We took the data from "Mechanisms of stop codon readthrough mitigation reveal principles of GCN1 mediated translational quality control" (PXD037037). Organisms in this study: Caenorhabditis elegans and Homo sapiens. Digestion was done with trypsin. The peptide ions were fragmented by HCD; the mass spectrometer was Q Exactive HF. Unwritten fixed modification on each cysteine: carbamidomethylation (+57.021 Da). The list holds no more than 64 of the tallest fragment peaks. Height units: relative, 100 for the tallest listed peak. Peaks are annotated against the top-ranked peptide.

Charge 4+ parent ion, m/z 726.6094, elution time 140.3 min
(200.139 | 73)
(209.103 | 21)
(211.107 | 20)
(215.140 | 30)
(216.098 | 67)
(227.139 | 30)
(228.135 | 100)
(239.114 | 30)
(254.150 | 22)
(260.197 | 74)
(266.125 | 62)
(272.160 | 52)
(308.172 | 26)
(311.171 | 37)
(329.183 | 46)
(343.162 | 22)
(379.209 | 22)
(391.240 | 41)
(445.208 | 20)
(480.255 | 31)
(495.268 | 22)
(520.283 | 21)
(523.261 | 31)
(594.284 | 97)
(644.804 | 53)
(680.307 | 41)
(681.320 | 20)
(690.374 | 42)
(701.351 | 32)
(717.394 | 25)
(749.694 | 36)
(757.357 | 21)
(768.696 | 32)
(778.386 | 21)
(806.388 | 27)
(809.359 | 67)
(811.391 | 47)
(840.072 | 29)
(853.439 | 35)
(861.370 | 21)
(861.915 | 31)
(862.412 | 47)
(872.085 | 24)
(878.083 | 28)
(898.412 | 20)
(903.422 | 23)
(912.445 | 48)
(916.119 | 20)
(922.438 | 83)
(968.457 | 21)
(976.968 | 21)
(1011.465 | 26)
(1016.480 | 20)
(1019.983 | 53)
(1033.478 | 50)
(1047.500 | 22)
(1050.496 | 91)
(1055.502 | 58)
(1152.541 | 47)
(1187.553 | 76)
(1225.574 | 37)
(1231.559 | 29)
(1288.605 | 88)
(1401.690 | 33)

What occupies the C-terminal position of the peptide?
Lysine, K.

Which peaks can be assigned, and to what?
int LN-28 200.139, int HA 209.103, int TI 215.140, int NT 216.098, int LN 228.135, int TH 239.114, b3-18 254.150, y2 260.197, int HQ 266.125, b3 272.160, int IGH 308.172, int LNT-18 311.171, int LNT 329.183, int HQI 379.209, y3 391.240, int ITHQ 480.255, y4 520.283, y9^2 594.284, y10^2 644.804, y5 680.307, y11^2 701.351, y19^3 749.694, y20^3 768.696, y21^3 806.388, y6 809.359, y13^2 811.391, y22^3 840.072, y14^2 861.915, y14^2 M+1 862.412, y23^3 878.083, y15-18^2 903.422, y15^2 912.445, y7 922.438, y17-17^2 1011.465, y17^2 1019.983, y8-17 1033.478, y8 1050.496, y18^2 1055.502, y20^2 1152.541, y9 1187.553, y10 1288.605, y11 1401.690

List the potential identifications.
  SALNTIGHASQTTGYITHQIECEMLK: confident, 99%

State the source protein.
Putative steroid dehydrogenase 1 (stdh-1, Q17703, Caenorhabditis elegans), residues 258 to 283.

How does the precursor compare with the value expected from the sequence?
Calculation gives m/z 726.6061, hence an error of +4.5 ppm.

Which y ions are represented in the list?
y2, y3, y4, y5, y6, y7, y8, y9, y10, y11, y13, y14, y15, y17, y18, y19, y20, y21, y22 and y23.